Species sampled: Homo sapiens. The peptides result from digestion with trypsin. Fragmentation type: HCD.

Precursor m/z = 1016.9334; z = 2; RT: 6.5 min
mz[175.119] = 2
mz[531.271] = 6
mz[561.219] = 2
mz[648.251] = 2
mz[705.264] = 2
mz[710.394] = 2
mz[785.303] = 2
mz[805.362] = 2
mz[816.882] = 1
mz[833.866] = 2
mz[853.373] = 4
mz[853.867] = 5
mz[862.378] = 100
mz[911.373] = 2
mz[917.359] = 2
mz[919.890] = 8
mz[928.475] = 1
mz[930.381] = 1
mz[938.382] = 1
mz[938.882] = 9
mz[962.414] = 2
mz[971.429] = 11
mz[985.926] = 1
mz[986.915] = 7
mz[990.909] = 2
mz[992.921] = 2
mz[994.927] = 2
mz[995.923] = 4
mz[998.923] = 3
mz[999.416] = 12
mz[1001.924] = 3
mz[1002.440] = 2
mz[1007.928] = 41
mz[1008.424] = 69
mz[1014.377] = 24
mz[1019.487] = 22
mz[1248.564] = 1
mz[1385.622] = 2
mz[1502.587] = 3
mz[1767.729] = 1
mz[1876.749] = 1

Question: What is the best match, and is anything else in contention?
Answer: GHDGGHSHGGDMSNRPVC(cam)R (prob. 0.99)

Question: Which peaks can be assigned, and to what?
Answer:
862.378	y16^2
1008.424	precursor-17^2
1007.928	precursor-18^2
1014.377	b11
1019.487	y8
919.890	y17^2
531.271	y4
853.867	y16-17^2
853.373	y16-18^2
1502.587	b15
911.373	y17-17^2
175.119	y1
648.251	b7
785.303	b8
561.219	b6
833.866	y15^2
1385.622	y12
805.362	y14^2
1248.564	y11

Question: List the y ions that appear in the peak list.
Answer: y1, y4, y8, y11, y12, y14, y15, y16 and y17.

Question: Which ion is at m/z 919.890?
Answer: The peak at m/z 919.890 is assigned to y17^2, which represents the last 17 residues (DGGHSHGGDMSNRPVCR), charge 2+.

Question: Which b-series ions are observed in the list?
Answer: b6, b7, b8, b11 and b15.